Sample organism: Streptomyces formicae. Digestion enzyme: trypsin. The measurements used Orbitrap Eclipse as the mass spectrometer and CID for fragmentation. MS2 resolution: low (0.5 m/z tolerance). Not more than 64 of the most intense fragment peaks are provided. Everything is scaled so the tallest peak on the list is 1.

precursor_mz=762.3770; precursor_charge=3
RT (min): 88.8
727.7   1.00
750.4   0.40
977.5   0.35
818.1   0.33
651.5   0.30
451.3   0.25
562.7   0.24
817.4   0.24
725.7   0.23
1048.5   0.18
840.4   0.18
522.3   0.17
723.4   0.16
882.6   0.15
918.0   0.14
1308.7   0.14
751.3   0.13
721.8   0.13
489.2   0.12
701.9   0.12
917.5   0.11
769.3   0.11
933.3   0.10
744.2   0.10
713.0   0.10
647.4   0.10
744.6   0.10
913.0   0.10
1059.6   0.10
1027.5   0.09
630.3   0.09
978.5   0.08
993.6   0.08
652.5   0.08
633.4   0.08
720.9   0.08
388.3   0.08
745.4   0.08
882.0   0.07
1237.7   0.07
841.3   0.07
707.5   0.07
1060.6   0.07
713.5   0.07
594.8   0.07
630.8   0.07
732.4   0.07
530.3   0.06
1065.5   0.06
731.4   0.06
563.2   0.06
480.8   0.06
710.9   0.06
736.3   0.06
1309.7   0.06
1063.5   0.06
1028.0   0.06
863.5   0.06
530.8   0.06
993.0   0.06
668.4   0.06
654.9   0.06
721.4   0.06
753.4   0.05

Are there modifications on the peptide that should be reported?
Yes, record a TMTpro tag on the N-terminus, carbamidomethylation on C2 and carbamidomethylation on C14.

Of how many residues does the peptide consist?
Residue count: 17.

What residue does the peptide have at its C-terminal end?
Arginine, R.

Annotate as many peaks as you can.
b4 = 750.4, y8 = 977.5, y9 = 1048.5, y7 = 840.4, b10^2 = 723.4, y11 = 1308.7, y8^2 = 489.2, y6 = 769.3, b15^2 = 1027.5, y8 iso1 = 978.5, y10^3 = 388.3, b8 = 1237.7, y7 iso1 = 841.3, b4-18 = 732.4, y11 iso1 = 1309.7, b5 = 863.5, y5 = 668.4

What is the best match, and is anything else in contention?
* (+304.21)-AC(+57.02)VDLNFLAHATFC(+57.02)EGR	0.99

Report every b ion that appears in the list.
b4, b5, b8, b10 and b15.

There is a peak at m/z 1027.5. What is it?
The ion b15^2 gives the peak at m/z 1027.5; it corresponds to the first 15 residues (ACVDLNFLAHATFCE), charge 2+.

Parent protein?
DUF4034 domain-containing protein (KY5_1539c, A0A291Q4Z6), residues 262 to 278.